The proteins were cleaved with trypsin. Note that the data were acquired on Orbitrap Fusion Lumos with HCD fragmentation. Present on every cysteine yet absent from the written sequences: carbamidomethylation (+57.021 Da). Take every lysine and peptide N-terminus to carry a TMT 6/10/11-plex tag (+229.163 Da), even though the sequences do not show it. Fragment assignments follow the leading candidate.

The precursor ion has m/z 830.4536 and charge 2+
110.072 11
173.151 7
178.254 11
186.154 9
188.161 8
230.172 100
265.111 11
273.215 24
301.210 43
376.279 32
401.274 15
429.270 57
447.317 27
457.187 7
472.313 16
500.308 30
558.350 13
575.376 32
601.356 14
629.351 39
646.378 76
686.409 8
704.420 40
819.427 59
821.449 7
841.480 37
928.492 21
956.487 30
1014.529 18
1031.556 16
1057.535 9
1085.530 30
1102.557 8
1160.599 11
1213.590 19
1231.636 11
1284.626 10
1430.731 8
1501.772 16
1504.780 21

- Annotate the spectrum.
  {"y1 +K": 376.28, "y2 +A": 447.32, "y3 +Q": 575.38, "y4 +E": 704.42, "y5 +H": 841.48, "y6 +W[Trp->Kynurenin]": 1031.56, "y7 +E": 1160.60, "y8 +A": 1231.64, "b1 +A": 301.21, "b2 +Q": 429.27, "b3 +A": 500.31, "b4 +E": 629.35, "b5 +W[Trp->Kynurenin]": 819.43, "b6 +H": 956.49, "b7 +E": 1085.53, "b8 +Q": 1213.59, "b9 +A": 1284.63, "y3-NH3": 558.35, "y4-H2O": 686.41, "y6-NH3": 1014.53, "a1": 273.22, "a2": 401.27, "a3": 472.31, "a4": 601.36, "a6": 928.49, "a7": 1057.54, "p-H2O 2+": 821.45, "internal EW[Trp->Kynurenin]H": 457.19, "imm. H": 110.07, "cleaved tag": 230.17}

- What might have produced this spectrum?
  #1 AQAEW[Trp->Kynurenin]HEQAK, strong

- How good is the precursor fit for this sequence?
  The deviation from the calculated m/z of 830.4464 is +8.7 ppm.

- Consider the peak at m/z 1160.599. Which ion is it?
  The peak at m/z 1160.599 belongs to y7, i.e. the last 7 residues (EWHEQAK), charge 1+.

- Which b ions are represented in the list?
  b1, b2, b3, b4, b5, b6, b7, b8 and b9.